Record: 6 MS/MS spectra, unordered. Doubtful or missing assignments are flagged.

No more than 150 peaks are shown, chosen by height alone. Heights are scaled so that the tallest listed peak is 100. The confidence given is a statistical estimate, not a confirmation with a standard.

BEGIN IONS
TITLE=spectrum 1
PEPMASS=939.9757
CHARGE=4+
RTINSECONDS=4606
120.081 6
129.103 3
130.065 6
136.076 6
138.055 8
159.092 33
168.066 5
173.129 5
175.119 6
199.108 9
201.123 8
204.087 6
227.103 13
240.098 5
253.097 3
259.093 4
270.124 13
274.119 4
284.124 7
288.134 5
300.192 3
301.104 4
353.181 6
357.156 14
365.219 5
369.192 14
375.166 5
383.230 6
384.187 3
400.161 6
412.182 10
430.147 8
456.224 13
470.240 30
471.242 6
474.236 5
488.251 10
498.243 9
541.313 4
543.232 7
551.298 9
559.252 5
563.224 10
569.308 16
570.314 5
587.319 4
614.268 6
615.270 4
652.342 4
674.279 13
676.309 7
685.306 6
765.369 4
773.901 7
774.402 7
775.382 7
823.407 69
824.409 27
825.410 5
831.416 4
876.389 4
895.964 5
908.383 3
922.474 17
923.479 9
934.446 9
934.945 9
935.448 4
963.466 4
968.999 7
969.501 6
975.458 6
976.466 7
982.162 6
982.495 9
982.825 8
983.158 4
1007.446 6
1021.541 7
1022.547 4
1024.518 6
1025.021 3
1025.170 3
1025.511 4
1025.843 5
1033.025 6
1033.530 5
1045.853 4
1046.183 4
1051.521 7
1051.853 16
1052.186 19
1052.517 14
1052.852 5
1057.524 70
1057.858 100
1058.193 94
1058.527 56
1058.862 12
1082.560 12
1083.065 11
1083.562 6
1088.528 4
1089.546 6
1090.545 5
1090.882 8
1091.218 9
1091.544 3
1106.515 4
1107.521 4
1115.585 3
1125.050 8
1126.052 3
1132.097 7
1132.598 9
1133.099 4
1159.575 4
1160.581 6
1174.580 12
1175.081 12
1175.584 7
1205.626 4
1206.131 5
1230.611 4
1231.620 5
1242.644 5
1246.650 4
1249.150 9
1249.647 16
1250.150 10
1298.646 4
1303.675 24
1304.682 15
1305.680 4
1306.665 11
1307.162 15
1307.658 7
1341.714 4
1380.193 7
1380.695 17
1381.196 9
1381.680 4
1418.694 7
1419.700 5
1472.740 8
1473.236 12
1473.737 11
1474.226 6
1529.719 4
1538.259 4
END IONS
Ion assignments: y1 +R 175.119 | y4 +GHE 498.243 | y7 +PVE 823.407 | y8 +V 922.474 | y9 +V 1021.541 | y11 +PQ 1246.650 | y12 +G 1303.675 | y12^2+ 652.342 | y13 +D 1418.694 | y14^2+ +K 773.901 | y15^2+ +D 831.416 | y17^2+ +FK 968.999 | y18^2+ +Q 1033.025 | y19^2+ +V 1082.560 | y20^2+ +V 1132.097 | y21^2+ +F 1205.626 | y22^2+ +S 1249.150 | y23^2+ +D 1306.665 | y24^2+ +F 1380.193 | y26^2+ +GQ 1472.740 | y26^3+ 982.162 | y27^3+ +E 1025.170 | y28^3+ +P 1057.524 | b2 +LS 201.123 | b4 +WT 488.251 | b5 +V 587.319 | y18-NH3^2+ 1024.518 | b3-H2O 369.192 | b4-H2O 470.240 | b5-H2O 569.308 | a2 173.129 | internal-PE-CO 199.108 | internal-PE 227.103 | internal-WT-H2O 270.124 | internal-SW 274.119 | internal-PEG 284.124 | internal-WT 288.134 | internal-SWT-H2O 357.156 | internal-SWT 375.166 | internal-PEGQ 412.182 | internal-SWTV 474.236 | internal-PEGQF 559.252 | internal-PEGQFD 674.279 | imm. F 120.081 | imm. W 159.092 | b4-H2O 13C 471.242 | b5-H2O 13C 570.314 | y14^2+ 13C 774.402 | y7 13C 824.409 | y7 13C2 825.410 | y8 13C 923.479 | y17^2+ 13C 969.501 | y26^3+ 13C 982.495 | y26^3+ 13C2 982.825 | y26^3+ 13C3 983.158 | y9 13C 1022.547 | y18-NH3^2+ 13C 1025.021 | y27^3+ 13C 1025.511 | y27^3+ 13C2 1025.843 | y18^2+ 13C 1033.530 | y28^3+ 13C 1057.858 | y28^3+ 13C2 1058.193 | y28^3+ 13C3 1058.527 | y19^2+ 13C 1083.065 | y19^2+ 13C2 1083.562 | y20^2+ 13C 1132.598 | y20^2+ 13C2 1133.099 | y21^2+ 13C 1206.131 | y22^2+ 13C 1249.647 | y22^2+ 13C2 1250.150 | y12 13C 1304.682 | y12 13C2 1305.680 | y23^2+ 13C 1307.162 | y23^2+ 13C2 1307.658 | y24^2+ 13C 1380.695 | y24^2+ 13C2 1381.196 | y13 13C 1419.700 | y26^2+ 13C 1473.236 | y26^2+ 13C2 1473.737 | y26^2+ 13C3 1474.226
Leading candidate: LSWTVPEGQFDSFVVQFKDKDGPQVVPVEGHER
Assignment confidence: 99%
Backbone bonds with an ion: 23 of 32 | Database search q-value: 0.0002 | Source protein: Tenascin-X (TNXB, P22105) | Taxon: Homo sapiens | Measured neutral mass: 3755.874 Da | Order not shown by the fragments: L1-S2, W3-T4, G8-Q9, F17-K18, P23-Q24, P27-E29, G30-E32

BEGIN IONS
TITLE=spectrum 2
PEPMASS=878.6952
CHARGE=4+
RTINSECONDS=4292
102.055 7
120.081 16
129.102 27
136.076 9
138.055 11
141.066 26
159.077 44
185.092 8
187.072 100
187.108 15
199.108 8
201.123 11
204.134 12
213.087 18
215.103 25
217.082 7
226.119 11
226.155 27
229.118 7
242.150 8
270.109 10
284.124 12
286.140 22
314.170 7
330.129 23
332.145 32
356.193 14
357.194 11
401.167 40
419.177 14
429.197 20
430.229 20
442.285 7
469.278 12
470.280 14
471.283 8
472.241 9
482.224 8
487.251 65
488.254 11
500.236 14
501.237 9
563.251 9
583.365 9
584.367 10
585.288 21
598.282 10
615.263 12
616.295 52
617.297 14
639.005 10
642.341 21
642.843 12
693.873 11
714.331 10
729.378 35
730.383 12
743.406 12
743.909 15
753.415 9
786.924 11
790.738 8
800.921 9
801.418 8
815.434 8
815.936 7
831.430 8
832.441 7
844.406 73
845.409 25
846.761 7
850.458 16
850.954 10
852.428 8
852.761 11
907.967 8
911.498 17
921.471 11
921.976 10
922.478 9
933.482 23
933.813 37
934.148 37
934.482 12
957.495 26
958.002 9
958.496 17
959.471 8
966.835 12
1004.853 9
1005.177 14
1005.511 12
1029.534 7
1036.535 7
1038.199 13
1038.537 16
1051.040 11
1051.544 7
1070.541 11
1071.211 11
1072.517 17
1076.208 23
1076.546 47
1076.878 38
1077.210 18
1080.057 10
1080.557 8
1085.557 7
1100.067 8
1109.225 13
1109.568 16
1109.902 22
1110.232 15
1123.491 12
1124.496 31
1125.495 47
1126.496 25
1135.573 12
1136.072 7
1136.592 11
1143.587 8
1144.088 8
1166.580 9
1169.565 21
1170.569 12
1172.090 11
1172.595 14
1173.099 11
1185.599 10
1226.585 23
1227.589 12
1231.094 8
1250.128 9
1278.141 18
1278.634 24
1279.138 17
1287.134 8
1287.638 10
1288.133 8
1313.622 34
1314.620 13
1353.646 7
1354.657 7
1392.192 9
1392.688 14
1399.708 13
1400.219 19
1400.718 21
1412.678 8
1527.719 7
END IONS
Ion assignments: y2 +GK 204.134 | y4 +PE 430.229 | y5 +G 487.251 | y6 +E 616.295 | y7 +I 729.378 | y8 +D 844.406 | y9 +I 957.495 | y10 +D 1072.517 | y11 +P 1169.565 | y11^2+ 585.288 | y12 +G 1226.585 | y13 +S 1313.622 | y14 +V 1412.678 | y15 +D 1527.719 | y19^2+ 959.471 | y21^2+ +LK 1080.057 | y25^2+ 1287.134 | y27^2+ +PK 1399.708 | y27^3+ 933.482 | y29^3+ +DV 1004.853 | y31^3+ +DV 1076.208 | y32^3+ +V 1109.225 | b2 +GE 187.072 | b3 +V 286.140 | b4 +D 401.167 | b5 +V 500.236 | b6 +D 615.263 | b7 +V 714.331 | b13 1353.646 | b21^2+ 1100.067 | b22^2+ +S 1143.587 | b23^2+ +G 1172.090 | b25^2+ +PD 1278.141 | b25^3+ 852.428 | b27^2+ +ID 1392.192 | y1-H2O 129.102 | y2-NH3 187.108 | y6-H2O 598.282 | b5-H2O 482.224 | b9-H2O 921.471 | a2 159.077 | a5 472.241 | internal-PD-CO 185.092 | internal-EV-CO 201.123 | internal-PD 213.087 | internal-VD 215.103 | internal-PK 226.155 | internal-EV 229.118 | internal-GPD 270.109 | internal-EGP 284.124 | internal-VDV 314.170 | internal-DVD 330.129 | internal-VDVD 429.197 | imm. E 102.055 | y5 13C 488.254 | b5 13C 501.237 | y6 13C 617.297 | y7 13C 730.383 | y8 13C 845.409 | b25^3+ 13C 852.761 | b9-H2O 13C 922.478 | y27^3+ 13C 933.813 | y27^3+ 13C2 934.148 | y27^3+ 13C3 934.482 | y9 13C 958.496 | y31^3+ 13C 1076.546 | y31^3+ 13C2 1076.878 | y31^3+ 13C3 1077.210 | y21^2+ 13C 1080.557 | y32^3+ 13C 1109.568 | y32^3+ 13C2 1109.902 | y32^3+ 13C3 1110.232 | b22^2+ 13C 1144.088 | y11 13C 1170.569 | b23^2+ 13C 1172.595 | b23^2+ 13C2 1173.099 | y12 13C 1227.589 | b25^2+ 13C 1278.634 | b25^2+ 13C2 1279.138 | y25^2+ 13C 1287.638 | y25^2+ 13C2 1288.133 | y13 13C 1314.620 | b13 13C 1354.657 | b27^2+ 13C 1392.688 | y27^2+ 13C 1400.219 | y27^2+ 13C2 1400.718
Leading candidate: GEVDVDVPKLEGDLKGPHVDVSGPDIDIEGPEGK
Assignment confidence: 99%
Backbone bonds with an ion: 22 of 33 | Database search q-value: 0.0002 | Source protein: Neuroblast differentiation-associated protein AHNAK (AHNAK, Q09666) | Taxon: Homo sapiens | Measured neutral mass: 3510.752 Da | Order not shown by the fragments: G1-E2, P8-K9, L10-D13, L14-K15, G16-V19, P31-E32, G33-K34

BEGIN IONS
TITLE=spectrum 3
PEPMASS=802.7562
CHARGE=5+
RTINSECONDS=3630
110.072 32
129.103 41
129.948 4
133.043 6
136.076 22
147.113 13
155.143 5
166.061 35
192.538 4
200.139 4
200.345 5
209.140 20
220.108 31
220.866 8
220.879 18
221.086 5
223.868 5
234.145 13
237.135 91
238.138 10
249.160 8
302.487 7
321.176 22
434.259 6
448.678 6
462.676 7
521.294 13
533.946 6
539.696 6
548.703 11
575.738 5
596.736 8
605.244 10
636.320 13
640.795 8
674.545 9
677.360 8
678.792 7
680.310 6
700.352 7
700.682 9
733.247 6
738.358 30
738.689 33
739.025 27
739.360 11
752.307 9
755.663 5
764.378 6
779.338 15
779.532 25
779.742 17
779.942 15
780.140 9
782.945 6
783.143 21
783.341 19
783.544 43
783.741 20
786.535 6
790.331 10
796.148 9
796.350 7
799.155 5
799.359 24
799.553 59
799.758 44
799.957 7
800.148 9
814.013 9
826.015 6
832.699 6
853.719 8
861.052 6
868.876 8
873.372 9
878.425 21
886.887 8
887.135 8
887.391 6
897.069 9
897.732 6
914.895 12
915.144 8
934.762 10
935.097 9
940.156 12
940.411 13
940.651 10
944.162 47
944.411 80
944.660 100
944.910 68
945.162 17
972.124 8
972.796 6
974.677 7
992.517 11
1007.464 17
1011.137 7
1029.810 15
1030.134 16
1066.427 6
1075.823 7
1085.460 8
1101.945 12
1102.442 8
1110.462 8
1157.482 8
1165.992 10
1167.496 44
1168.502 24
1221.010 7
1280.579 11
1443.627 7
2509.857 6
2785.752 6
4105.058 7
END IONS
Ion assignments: y1 +K 147.113 | y2 +S 234.145 | y3 +S 321.176 | y4 +I 434.259 | y5 +S 521.294 | y6 +D 636.320 | y7 +Q 764.378 | y8 +N 878.425 | y9 +E 1007.464 | y10 +C(+57.02) 1167.496 | y11 +I 1280.579 | y11^2+ 640.795 | y19^3+ 738.358 | y22^3+ +C(+57.02)AD 853.719 | y25^3+ +LLE 972.124 | y33^5+ 782.945 | b2 +VH 237.135 | b7^2+ 462.676 | b9^2+ +GD 548.703 | b10^2+ +L 605.244 | b19^3+ 752.307 | y1-H2O 129.103 | y10-NH3^2+ 575.738 | b9-H2O^2+ 539.696 | a2 209.140 | prec-H2O^5+ 799.155 | imm. H 110.072 | imm. C(cam) 133.043 | imm. Y 136.076 | b2 13C 238.138 | y19^3+ 13C 738.689 | y19^3+ 13C2 739.025 | y19^3+ 13C3 739.360 | y33^5+ 13C 783.143 | y33^5+ 13C2 783.341 | y33^5+ 13C3 783.544 | prec-H2O^5+ 13C 799.359 | prec-H2O^5+ 13C2 799.553 | prec-H2O^5+ 13C3 799.758 | y10 13C 1168.502
Leading candidate: VHTEC(+57.02)C(+57.02)HGDLLEC(+57.02)ADDRADLAKYIC(+57.02)ENQDSISSK
Assignment confidence: 99%
Backbone bonds with an ion: 19 of 33 | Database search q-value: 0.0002 | Source protein: Albumin (ALB, P02768) | Taxon: Homo sapiens | Measured neutral mass: 4008.745 Da | Order not shown by the fragments: T3-H7, G8-D9, L11-E12, C13-D15, D16-D19, L20-Y23

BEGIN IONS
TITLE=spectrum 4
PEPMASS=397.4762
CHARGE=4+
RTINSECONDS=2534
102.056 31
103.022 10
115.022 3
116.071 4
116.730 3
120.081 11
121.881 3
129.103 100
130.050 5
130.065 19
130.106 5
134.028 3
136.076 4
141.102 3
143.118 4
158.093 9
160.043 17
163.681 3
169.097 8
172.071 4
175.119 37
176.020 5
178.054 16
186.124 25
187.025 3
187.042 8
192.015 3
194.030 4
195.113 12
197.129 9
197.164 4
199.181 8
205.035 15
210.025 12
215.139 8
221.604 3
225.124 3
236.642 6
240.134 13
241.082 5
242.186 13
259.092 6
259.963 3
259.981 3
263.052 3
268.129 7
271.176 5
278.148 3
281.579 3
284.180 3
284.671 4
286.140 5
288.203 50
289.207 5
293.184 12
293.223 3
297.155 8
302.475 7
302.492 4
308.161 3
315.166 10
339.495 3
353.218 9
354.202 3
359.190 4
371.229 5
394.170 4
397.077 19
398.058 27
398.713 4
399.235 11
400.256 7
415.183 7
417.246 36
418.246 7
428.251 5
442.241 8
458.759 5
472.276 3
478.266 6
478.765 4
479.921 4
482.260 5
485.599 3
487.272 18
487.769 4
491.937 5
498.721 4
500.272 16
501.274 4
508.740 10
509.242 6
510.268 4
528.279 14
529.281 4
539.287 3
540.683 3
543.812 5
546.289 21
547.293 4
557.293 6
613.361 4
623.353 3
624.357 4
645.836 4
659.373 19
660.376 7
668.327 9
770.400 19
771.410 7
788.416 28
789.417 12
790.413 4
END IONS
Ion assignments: y1 +R 175.119 | y2 +L 288.203 | y3 +E 417.246 | y4 +E 546.289 | y5 +L 659.373 | y6 +E 788.416 | y7^2+ +K 458.759 | y8^2+ +G 487.272 | y9^2+ +I 543.812 | b2 +LK 242.186 | b3 +E 371.229 | b4 +E 500.272 | b5 +I 613.361 | y1-NH3 158.093 | y2-NH3 271.176 | y3-H2O 399.235 | y4-H2O 528.279 | y6-H2O 770.400 | y8-H2O^2+ 478.266 | b3-H2O 353.218 | b3-NH3 354.202 | b4-H2O 482.260 | a4 472.276 | internal-GKE-H2O 297.155 | internal-GKE 315.166 | internal-EIGK 428.251 | imm. E 102.056 | y2 13C 289.207 | y3 13C 418.246 | y8-H2O^2+ 13C 478.765 | y8^2+ 13C 487.769 | b4 13C 501.274 | y4-H2O 13C 529.281 | y4 13C 547.293 | y5 13C 660.376 | y6-H2O 13C 771.410 | y6 13C 789.417 | y6 13C2 790.413
Leading candidate: LKEEIGKELEELR at M+1
Assignment confidence: 90%
Backbone bonds with an ion: 11 of 12 | Measured neutral mass: 1585.876 Da (M+1 peak) | Order not shown by the fragments: L1-K2

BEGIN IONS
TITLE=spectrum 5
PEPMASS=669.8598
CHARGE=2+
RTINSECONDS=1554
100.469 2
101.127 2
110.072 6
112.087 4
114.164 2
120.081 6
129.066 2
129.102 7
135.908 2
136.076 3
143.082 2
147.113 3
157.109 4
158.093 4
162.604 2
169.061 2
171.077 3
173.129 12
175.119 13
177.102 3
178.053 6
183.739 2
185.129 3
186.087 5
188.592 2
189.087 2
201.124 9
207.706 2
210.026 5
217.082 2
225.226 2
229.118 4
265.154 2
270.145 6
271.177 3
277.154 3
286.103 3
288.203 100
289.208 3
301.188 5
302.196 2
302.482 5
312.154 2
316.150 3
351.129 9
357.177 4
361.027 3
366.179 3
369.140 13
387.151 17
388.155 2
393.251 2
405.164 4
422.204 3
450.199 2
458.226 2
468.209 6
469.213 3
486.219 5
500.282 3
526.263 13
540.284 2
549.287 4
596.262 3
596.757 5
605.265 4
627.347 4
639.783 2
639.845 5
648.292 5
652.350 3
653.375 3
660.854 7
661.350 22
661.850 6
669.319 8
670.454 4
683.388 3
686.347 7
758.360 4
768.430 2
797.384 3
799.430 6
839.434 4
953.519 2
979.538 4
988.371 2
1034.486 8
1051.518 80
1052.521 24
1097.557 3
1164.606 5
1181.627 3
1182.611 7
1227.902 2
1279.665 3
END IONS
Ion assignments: y1 +R 175.119 | y2 +L 288.203 | y4 +HD 540.284 | y5 +L 653.375 | y7 +GE 839.434 | y10 +TLE 1182.611 | b4 500.282 | b6 +GE 686.347 | b7 +L 799.430 | b9 +HD 1051.518 | b9^2+ 526.263 | b10 +L 1164.606 | y1-H2O 157.109 | y1-NH3 158.093 | y2-NH3 271.177 | b9-NH3 1034.486 | prec-H2O^2+ 660.854 | prec-NH3^2+ 661.350 | internal-DL-CO 201.124 | internal-DL 229.118 | internal-LHD 366.179 | imm. H 110.072 | imm. R-NH3 112.087 | y2 13C 289.208 | prec-NH3^2+ 13C 661.850 | b9 13C 1052.521
Leading candidate: RTLEGELHDLR
Assignment confidence: 99%
Backbone bonds with an ion: 6 of 10 | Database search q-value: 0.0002 | Source protein: Prelamin-A/C (LMNA, P02545) | Taxon: Homo sapiens | Measured neutral mass: 1337.705 Da | Order not shown by the fragments: T2-E4, G5-E6, H8-D9

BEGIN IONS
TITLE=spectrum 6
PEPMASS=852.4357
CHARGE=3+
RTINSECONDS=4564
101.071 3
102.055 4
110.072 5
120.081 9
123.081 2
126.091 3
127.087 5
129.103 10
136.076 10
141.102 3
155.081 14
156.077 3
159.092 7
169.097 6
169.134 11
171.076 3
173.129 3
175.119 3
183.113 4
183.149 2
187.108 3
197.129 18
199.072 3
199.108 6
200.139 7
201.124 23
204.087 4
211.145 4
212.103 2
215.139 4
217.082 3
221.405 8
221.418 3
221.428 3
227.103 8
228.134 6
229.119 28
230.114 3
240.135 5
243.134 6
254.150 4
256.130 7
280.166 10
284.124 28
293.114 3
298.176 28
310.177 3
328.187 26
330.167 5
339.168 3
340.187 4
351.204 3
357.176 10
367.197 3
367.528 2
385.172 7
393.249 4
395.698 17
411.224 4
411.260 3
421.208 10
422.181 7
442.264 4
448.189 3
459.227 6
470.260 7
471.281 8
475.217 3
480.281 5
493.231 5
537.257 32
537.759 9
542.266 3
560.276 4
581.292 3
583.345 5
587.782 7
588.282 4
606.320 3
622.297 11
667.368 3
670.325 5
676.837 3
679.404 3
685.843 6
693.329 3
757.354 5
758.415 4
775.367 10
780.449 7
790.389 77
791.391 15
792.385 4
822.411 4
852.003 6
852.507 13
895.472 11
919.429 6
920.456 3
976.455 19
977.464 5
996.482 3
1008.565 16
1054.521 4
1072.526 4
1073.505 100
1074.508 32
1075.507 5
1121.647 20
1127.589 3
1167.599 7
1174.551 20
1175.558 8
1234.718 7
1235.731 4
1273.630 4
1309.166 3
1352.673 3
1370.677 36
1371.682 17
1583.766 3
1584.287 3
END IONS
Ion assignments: y1 +R 175.119 | b2 +PG 155.081 | b3 +G 212.103 | b8 622.297 | b10 +PA 790.389 | b25-NH3^2+ 1054.521 | a2 127.087 | imm. Q 101.071 | imm. E 102.055 | imm. H 110.072 | b10 13C 791.391
Leading candidate: PGGGPQGAPAAAGGGGVSHRAAETLQQR
Assignment confidence: 60%
Could also be: DIVMTQAVFSNPVTLGTSASISC(+57.02)R at M+1 (15%)
More than one sequence is compatible with the scan.
Measured neutral mass: 2554.285 Da

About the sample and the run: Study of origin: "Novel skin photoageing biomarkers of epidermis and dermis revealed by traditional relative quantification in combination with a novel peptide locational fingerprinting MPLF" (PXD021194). Source organism: Homo sapiens. Proteins were subjected to digestion with trypsin. The experiment used Q Exactive as its mass spectrometer.